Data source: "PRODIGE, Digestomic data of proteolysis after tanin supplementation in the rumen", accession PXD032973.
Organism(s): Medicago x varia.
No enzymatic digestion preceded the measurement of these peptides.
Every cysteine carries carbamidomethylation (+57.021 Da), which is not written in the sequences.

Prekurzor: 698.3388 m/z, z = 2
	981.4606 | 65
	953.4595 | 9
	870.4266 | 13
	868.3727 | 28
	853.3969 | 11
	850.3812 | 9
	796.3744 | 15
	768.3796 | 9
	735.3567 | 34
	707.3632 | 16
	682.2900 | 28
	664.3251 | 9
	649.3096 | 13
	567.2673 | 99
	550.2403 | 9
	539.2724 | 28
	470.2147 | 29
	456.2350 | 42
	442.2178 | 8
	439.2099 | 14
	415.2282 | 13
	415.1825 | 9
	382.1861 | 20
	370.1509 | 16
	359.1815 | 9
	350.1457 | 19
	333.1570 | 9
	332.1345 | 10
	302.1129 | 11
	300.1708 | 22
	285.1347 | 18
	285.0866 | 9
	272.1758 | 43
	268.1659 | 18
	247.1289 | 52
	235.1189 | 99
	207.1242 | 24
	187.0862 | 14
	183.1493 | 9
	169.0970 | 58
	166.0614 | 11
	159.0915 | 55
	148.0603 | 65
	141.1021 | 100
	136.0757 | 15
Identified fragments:
int PHFGQ 567.27
b8 981.46
y1 148.06
imm W 159.09
y2 247.13
a2 272.18
int HFGQ 470.21
b2 300.17
int PHF 382.19
int DPH 350.15
int PAV 268.17
b6 796.37
int PHFG 439.21
b5 649.31
b7 853.40
int FGQ 333.16
int PHFGQP 664.33
a6 768.38
a8 953.46
Sequences that fit:
* IWDPHFGQPAVE 99%
Theoretical neutral mass: 1394.6619 Da
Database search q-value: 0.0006
Neutral mass: 1394.663 Da